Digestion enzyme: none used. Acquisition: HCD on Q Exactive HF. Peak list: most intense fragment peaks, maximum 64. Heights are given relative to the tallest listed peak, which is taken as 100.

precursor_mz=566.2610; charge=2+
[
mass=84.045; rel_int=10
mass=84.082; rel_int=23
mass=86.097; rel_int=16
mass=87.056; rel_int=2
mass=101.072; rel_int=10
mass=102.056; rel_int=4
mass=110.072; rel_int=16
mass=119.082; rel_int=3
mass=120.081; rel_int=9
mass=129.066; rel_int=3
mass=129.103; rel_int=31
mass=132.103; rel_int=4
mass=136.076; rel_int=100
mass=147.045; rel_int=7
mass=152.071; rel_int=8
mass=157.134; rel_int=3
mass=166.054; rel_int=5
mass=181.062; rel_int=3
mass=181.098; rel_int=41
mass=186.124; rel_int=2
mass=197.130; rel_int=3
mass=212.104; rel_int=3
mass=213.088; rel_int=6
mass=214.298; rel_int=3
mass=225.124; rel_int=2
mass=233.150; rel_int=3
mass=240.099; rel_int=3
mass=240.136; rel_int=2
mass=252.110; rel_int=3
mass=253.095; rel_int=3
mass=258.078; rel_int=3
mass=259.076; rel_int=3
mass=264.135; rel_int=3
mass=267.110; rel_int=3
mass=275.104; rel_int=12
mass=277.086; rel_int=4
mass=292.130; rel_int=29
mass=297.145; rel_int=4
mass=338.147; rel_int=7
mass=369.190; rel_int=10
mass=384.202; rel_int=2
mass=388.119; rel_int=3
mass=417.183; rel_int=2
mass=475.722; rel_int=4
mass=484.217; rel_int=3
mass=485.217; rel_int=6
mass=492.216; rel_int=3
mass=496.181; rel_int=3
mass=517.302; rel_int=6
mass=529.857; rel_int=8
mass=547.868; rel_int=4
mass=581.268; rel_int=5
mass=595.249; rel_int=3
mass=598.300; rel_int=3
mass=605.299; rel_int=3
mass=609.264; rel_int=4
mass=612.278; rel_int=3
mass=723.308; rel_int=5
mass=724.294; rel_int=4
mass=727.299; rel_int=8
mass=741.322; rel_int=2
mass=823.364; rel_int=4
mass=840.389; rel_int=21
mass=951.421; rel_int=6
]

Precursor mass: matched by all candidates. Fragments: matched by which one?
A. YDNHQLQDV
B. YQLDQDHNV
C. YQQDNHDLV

Candidate B. Matching b and y ions: 0 for A, 6 for B and 2 for C.

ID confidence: 99%
Peak assignments:
m/z 369.190: y3
m/z 484.217: y4
m/z 612.278: y5
m/z 727.299: y6
m/z 840.389: y7
m/z 292.130: b2
m/z 595.249: y5-NH3
m/z 823.364: y7-NH3
m/z 951.421: y8-NH3
m/z 475.722: y8-H2O^2
m/z 275.104: b2-NH3
m/z 264.135: a2
m/z 252.110: int HN
m/z 253.095: int DH
m/z 496.181: int DQDH
m/z 84.045: immonium Q-NH3
m/z 86.097: immonium L/I
m/z 87.056: immonium N
m/z 101.072: immonium Q
m/z 110.072: immonium H
m/z 136.076: immonium Y